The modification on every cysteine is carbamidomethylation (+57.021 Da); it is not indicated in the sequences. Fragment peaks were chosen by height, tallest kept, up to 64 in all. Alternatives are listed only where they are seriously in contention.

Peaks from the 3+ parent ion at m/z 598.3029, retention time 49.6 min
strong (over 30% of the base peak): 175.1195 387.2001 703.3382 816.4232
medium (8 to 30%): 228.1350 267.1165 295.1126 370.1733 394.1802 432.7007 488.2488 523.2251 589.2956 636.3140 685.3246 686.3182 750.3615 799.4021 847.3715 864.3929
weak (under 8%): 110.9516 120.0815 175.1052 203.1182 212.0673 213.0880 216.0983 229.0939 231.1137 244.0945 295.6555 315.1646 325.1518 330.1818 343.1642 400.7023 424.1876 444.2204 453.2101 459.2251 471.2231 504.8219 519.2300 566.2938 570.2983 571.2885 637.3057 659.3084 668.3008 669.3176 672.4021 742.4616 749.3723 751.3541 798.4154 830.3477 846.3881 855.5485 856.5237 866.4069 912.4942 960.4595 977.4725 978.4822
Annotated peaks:
- imm F, 120.0815
- y1, 175.1195
- int(PD), 213.0880
- int(NT), 216.0983
- int(LN), 228.1350
- int(NN), 229.0939
- b2-CH4SO, 231.1137
- a2, 267.1165
- b2, 295.1126
- b3-CH4SO, 330.1818
- y6-H2O^2+, 343.1642
- y3-NH3, 370.1733
- y3, 387.2001
- b3, 394.1802
- b4-CH4SO, 459.2251
- y4-NH3, 471.2231
- y4, 488.2488
- b4, 523.2251
- y10-H2O^2+, 570.2983
- y5-H2O, 571.2885
- y5, 589.2956
- b5, 636.3140
- y6-H2O, 685.3246
- y6-NH3, 686.3182
- y6, 703.3382
- y7-H2O, 798.4154
- y7-NH3, 799.4021
- y7, 816.4232
- b7-H2O, 846.3881
- b7-NH3, 847.3715
- b7, 864.3929
- b8-NH3, 960.4595
- b8, 977.4725
- b8 13C, 978.4822
Candidates:
1. M[Oxidation]FVELNNLLNTTPDR (99%)
Precursor error: +2.4 ppm | Bonds covered: 11 of 14 | Species: Homo sapiens

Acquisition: The sample was sourced from Homo sapiens. Digestion was done with trypsin. Fragment ions were generated by HCD.